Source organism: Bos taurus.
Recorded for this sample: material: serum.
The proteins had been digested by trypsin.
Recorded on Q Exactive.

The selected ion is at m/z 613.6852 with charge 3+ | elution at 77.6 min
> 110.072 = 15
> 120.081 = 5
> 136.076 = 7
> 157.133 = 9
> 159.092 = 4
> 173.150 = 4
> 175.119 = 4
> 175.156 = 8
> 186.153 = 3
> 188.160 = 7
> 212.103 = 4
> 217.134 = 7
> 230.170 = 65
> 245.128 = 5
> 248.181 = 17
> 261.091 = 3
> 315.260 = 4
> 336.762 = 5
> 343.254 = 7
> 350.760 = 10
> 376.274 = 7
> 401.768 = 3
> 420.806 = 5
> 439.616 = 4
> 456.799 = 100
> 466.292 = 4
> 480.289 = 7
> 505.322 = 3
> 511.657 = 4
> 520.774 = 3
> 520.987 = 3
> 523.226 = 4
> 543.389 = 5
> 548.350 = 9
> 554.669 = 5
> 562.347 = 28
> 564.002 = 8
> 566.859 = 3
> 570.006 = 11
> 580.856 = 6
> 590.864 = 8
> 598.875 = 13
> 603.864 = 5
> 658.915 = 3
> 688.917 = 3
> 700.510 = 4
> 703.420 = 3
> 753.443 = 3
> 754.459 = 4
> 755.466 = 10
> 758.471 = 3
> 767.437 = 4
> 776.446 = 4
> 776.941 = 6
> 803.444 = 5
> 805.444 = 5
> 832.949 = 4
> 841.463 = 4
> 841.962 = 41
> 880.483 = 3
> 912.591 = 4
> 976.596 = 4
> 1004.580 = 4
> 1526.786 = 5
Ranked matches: {"(+229.16)-GK(+229.16)WEK(+229.16)PFEM": "40%", "none of these": "60%"}
Measured neutral mass: 1838.034 Da
Peak assignments:
523.226  y(4)
880.483  y(5)
776.941  y(8)++
480.289  b(4)++
658.915  b(5)++
261.091  y(2)-H2O
120.081  immonium F
159.092  immonium W
230.170  whole tag